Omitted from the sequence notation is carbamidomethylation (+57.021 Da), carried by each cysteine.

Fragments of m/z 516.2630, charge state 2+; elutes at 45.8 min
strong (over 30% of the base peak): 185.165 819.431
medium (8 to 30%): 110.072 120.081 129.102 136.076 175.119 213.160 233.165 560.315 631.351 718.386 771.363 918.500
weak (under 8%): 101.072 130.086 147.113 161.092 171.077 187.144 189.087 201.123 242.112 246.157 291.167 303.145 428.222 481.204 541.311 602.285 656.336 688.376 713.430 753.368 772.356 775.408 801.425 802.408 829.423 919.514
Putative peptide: FIDDLHSGK, 95%
Chemical formula: C46H70N12O15; Mass error: +3.0 ppm; Bond coverage: 6 of 8; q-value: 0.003; Observed mass: 1030.511 Da
Annotated peaks:
imm. H: 110.072
imm. F: 120.081
y(1)-H2O: 129.102
y(1)-NH3: 130.086
y(1): 147.113
a(2): 233.165
y(3): 291.167
y(4): 428.222
internal-DDLH: 481.204
y(5): 541.311
y(6): 656.336
y(7): 771.363

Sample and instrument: Sample organism: Dreissena rostriformis bugensis. Proteins were subjected to digestion with trypsin. Instrument of acquisition: Q Exactive HF-X.